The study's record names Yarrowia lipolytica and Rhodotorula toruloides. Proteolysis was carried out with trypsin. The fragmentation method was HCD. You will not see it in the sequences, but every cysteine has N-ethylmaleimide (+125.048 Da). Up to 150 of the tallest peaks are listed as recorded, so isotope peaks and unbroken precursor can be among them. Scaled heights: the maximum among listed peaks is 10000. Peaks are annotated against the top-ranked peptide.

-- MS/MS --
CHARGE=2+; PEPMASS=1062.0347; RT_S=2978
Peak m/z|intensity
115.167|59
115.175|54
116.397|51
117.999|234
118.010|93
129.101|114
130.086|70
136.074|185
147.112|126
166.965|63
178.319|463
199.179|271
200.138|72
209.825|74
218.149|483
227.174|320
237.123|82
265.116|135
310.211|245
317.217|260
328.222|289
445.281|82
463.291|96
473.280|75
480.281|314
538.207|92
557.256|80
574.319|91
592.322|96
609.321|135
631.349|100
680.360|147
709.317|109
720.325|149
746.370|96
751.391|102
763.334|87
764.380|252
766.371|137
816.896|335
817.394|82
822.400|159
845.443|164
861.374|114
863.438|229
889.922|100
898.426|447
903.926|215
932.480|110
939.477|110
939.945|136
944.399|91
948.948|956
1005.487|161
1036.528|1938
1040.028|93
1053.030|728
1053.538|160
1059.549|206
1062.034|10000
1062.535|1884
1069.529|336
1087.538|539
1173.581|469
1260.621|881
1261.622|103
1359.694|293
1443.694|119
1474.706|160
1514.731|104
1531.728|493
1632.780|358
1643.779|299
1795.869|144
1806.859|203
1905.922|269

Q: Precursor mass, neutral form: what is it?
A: 2122.055 Da, from (m/z − 1.00728) × 2.

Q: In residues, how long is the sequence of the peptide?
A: 20 residues long.

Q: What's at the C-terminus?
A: Lysine (K).

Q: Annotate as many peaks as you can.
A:
129.101 y1-H2O+
130.086 y1-NH3+
136.074 Imm-Y
147.112 y1+
199.179 a2+
200.138 y2-H2O+
218.149 y2+
227.174 b2+
237.123 int(TY-CO)
265.116 int(TY)
310.211 b3-H2O+
317.217 y3+
328.222 b3+
473.280 b4-H2O+
480.281 y4+
557.256 int(PSTAAE)
574.319 b5-H2O+
592.322 b5+
609.321 y5+
631.349 b6-H2O+
680.360 y6+
746.370 b7-H2O+
751.391 y7+
764.380 b7+
766.371 y15++
816.896 y16++
817.394 y16++ isotope
822.400 b16++
845.443 b8-H2O+
863.438 b8+
889.922 y17-NH3++
898.426 y17++
903.926 b17++
932.480 b9-H2O+
939.477 y9+
939.945 y18-H2O++
948.948 y18++
1005.487 y19++
1036.528 y10+
1053.030 prec-H2O++
1053.538 prec-H2O++ isotope
1059.549 a10+
1062.034 prec++
1062.535 prec++ isotope
1069.529 b10-H2O+
1087.538 b10+
1173.581 y11+
1260.621 y12+
1261.622 y12+ isotope
1359.694 y13+
1443.694 b14+
1474.706 y14+
1514.731 b15+
1531.728 y15+
1632.780 y16+
1643.779 b16+
1795.869 y17+
1806.859 b17+
1905.922 b18+

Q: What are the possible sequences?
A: ILTYTGDVSHPSTAAEYVAK
Posterior probability: 99%
Other contenders: -

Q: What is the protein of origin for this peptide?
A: BY PROTMAP: gi|472584702|gb|EMS22288.1| 3-alpha(Or 20-beta)-hydroxysteroid dehydrogenase [Rhodosporidium toruloides NP11] gi|647399191|emb|CDR43724.1| RHTO0S08e04940g1_1 [Rhodosporidium toruloides] (FGENESH: predicted gene_5.455, A0A0K3CBB9, Rhodotorula toruloides), residues 62 to 81.